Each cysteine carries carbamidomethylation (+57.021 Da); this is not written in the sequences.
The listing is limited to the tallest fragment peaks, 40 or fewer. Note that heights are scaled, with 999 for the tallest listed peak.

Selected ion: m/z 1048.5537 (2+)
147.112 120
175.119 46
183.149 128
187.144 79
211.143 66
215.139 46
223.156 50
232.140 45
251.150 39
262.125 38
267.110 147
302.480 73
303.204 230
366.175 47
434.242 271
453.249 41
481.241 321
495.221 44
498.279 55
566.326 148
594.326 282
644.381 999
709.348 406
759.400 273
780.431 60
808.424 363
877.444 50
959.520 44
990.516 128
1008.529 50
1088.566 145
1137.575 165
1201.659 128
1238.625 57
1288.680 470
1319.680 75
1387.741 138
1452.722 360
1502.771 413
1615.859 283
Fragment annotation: 147.112: y1, 183.149: int PI-28, 187.144: a2, 211.143: int PI, 215.139: b2, 223.156: int HL-28, 251.150: int HL, 267.110: int EH, 303.204: y3, 366.175: int HLD, 434.242: y4, 453.249: a4, 481.241: b4, 495.221: int EHLD, 566.326: a5, 594.326: b5, 644.381: y6, 709.348: b6, 759.400: y7, 808.424: b7, 877.444: b8-18, 959.520: y9, 990.516: b9-18, 1008.529: b9, 1088.566: y10, 1137.575: b10, 1201.659: y11, 1238.625: b11, 1288.680: y12, 1319.680: b12-18, 1387.741: y13, 1452.722: b13, 1502.771: y14, 1615.859: y15
Best candidate: TLEHLDVSLETVDPIMGVK
Reliability: 99%
Modifications: none
Molecular formula: C92H154N22O31S
Calculated mass: 2095.0871 Da
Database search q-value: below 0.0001
Neutral mass: 2095.093 Da

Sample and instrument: Biological source: Microbacterium sp. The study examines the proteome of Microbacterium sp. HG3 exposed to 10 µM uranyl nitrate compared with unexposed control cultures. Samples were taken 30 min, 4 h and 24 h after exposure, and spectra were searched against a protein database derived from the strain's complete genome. The enzyme used for digestion was trypsin. Mass spectrometer used: Q Exactive HF.